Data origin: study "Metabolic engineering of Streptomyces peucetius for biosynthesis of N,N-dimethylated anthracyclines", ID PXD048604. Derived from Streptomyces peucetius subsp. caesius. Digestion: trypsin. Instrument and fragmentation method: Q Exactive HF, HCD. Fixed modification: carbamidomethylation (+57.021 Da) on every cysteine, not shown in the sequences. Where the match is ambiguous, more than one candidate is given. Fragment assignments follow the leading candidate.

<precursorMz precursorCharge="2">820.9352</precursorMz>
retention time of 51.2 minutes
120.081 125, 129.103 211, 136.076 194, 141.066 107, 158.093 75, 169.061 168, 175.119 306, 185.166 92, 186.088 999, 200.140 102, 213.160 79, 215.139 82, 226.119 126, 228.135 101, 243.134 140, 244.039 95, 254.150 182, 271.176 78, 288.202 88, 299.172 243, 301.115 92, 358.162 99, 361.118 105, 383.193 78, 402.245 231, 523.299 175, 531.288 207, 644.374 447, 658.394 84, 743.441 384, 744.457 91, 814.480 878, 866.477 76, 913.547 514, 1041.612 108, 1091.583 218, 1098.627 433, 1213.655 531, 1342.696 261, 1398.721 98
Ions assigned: y1 (175.119); y2 (288.202); y3 (402.245); y4 (531.288); y5 (644.374); y6 (743.441); y7 (814.480); y8 (913.547); y9 (1041.612); y10 (1098.627); y11 (1213.655); y12 (1342.696); b2 (186.088); b3 (299.172); b2-NH3 (169.061); a2 (158.093); a3 (271.176); VL-CO internal (185.166); NL-CO internal (200.140); VL internal (213.160); LE-CO internal (215.139); NL internal (228.135); LE internal (243.134); DGQ internal (301.115); LED internal (358.162)
Best match: ANLEDGQVAVLENLR
Reliability: firm
Calculated mass: 1639.8529 Da | Error: +1.8 ppm | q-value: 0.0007 | Stretches of unproven order: A1-N2